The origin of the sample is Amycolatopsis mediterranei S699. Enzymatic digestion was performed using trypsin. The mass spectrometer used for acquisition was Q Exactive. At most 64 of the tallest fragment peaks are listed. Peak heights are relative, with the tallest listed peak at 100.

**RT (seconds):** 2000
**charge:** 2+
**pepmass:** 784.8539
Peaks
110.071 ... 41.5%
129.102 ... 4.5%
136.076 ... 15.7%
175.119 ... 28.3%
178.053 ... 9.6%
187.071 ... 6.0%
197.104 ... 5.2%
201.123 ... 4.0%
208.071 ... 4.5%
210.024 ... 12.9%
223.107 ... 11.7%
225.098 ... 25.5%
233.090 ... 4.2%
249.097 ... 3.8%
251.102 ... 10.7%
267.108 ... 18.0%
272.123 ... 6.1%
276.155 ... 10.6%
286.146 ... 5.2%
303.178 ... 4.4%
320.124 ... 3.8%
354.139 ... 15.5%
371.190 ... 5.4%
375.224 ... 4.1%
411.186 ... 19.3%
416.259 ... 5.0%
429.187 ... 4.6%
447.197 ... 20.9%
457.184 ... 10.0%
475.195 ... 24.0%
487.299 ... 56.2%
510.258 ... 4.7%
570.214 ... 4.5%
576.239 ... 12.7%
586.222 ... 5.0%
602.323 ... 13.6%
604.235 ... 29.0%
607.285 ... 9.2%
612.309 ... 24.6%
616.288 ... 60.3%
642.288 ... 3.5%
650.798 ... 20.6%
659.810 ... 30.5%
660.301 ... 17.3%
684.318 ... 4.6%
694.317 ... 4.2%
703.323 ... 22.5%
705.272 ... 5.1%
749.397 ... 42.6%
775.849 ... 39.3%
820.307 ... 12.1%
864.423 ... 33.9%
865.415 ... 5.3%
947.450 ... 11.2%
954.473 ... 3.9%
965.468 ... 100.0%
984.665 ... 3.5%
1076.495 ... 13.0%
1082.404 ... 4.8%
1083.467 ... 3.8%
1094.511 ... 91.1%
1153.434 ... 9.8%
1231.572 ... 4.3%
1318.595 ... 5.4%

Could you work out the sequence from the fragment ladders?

The precursor sits at m/z 784.8539 with charge 2+, so the neutral mass is 1567.693 Da.

In the y series, reading runs from the C-terminus and begins at water plus a proton (19.018):
y1 175.119: +156.101 = R
y2 303.178: +128.059 = Q
y3 416.259: +113.081 = L/I
y4 487.299: +71.040 = A
y5 602.323: +115.024 = D
y6 749.397: +147.074 = F
y7 864.423: +115.026 = D
y8 965.468: +101.045 = T
y9 1094.511: +129.043 = E
y10 1231.572: +137.061 = H
y11 1318.595: +87.023 = S
Last y ion to whole peptide (MH+): 250.11 = a gap consistent with S + Y

b series, N-terminal end first, starting from the mass of a proton (1.007):
b2 251.102: +250.095 = a gap consistent with S + Y
b4 475.195: +224.093 = a gap consistent with H + S
b5 604.235: +129.040 = E
b6 705.272: +101.037 = T
b7 820.307: +115.035 = D
b9 1082.404: +262.097 = a gap consistent with D + F, or M + M
b10 1153.434: +71.030 = A
How far from the last b ion to MH+ minus water? 397.26 = a gap, left open

These steps get as far as [gap 250.095]SHETDFDALQR, leaving the gaps open. L is written for L/I.

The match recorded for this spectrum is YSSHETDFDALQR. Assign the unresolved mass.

250.095 = YS (calculated 250.095)
Total: 1567.690 Da calculated, 1567.693 Da from the precursor.

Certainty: confident, 99%
Fragment assignments: 175.119: y1 +R, 303.178: y2 +Q, 416.259: y3 +L, 487.299: y4 +A, 602.323: y5 +D, 749.397: y6 +F, 864.423: y7 +D, 965.468: y8 +T, 1094.511: y9 +E, 1231.572: y10 +H, 616.288: y10++, 1318.595: y11 +S, 659.810: y11++, 703.323: y12++ +S, 251.102: b2 +YS, 475.195: b4 +SH, 604.235: b5 +E, 705.272: b6 +T, 820.307: b7 +D, 1082.404: b9 +FD, 1153.434: b10 +A, 286.146: y2-NH3, 947.450: y8-H2O, 1076.495: y9-H2O, 607.285: y10-H2O++, 650.798: y11-H2O++, 694.317: y12-H2O++, 233.090: b2-H2O, 320.124: b3-H2O, 457.184: b4-H2O, 586.222: b5-H2O, 223.107: a2, 447.197: a4, 576.239: a5, 775.849: precursor-H2O++, 187.071: DA internal, 197.104: SH-CO internal, 225.098: SH internal, 249.097: HE-H2O internal, 267.108: HE internal, 354.139: SHE internal, 110.071: imm(H), 136.076: imm(Y)